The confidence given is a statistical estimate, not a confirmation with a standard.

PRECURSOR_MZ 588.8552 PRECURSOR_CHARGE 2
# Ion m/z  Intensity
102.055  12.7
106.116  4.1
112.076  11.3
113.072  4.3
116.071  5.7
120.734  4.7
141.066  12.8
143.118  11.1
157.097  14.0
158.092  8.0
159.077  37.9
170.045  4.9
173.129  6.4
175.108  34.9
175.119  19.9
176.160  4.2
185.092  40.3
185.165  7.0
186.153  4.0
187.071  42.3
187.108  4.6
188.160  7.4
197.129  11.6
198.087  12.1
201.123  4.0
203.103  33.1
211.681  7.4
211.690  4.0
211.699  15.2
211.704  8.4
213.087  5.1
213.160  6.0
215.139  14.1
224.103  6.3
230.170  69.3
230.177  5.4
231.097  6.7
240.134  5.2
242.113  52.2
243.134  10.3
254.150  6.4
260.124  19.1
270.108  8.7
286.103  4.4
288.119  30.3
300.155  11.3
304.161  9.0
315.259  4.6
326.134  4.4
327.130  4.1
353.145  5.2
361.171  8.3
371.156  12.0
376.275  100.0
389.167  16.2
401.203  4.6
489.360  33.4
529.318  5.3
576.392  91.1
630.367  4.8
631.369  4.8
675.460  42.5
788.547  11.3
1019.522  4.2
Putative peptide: TTGEIVSIK[+229.1629]
Conf.: secure, 99%
PTMs: a TMT 6/10/11-plex tag on K9 | Calculated monoisotopic mass: 1175.6964 Da | Backbone bonds with an ion: 7 of 8 | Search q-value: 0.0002 | Protein match: Large ribosomal subunit protein eL20 (RpL18A, P41093) | Species: Drosophila melanogaster | Neutral mass: 1175.696 Da | Order not shown by the fragments: none
Peak labels:
m/z 102.055: immonium E
m/z 141.066: internal-TG-H2O
m/z 159.077: internal-TG
m/z 173.129: internal-SI-CO
m/z 175.108: a2
m/z 185.092: b2-H2O
m/z 185.165: internal-IV-CO
m/z 187.071: internal-GE
m/z 187.108: internal-VS
m/z 201.123: internal-SI
m/z 203.103: b2
m/z 213.160: internal-IV
m/z 215.139: internal-EI-CO
m/z 230.170: cleaved tag
m/z 242.113: b3-H2O
m/z 243.134: internal-EI
m/z 260.124: b3
m/z 270.108: internal-TGE-H2O
m/z 288.119: internal-TGE
m/z 300.155: internal-GEI
m/z 361.171: a4
m/z 371.156: b4-H2O
m/z 376.275: y1
m/z 389.167: b4
m/z 401.203: internal-TGEI
m/z 489.360: y2
m/z 576.392: y3
m/z 675.460: y4
m/z 788.547: y5

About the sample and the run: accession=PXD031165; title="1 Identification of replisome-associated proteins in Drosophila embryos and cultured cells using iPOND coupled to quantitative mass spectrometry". organism=Drosophila melanogaster. Conditions of this sample: material: whole embryos; time: 3-5 h after egg laying (post-MZT); extract: iPOND streptavidin pull-down of EdU-labelled nascent chromatin; multiplexed conditions: EdU pulse and thymidine chase replicates. Protease used: trypsin. Peptide fragmentation: HCD.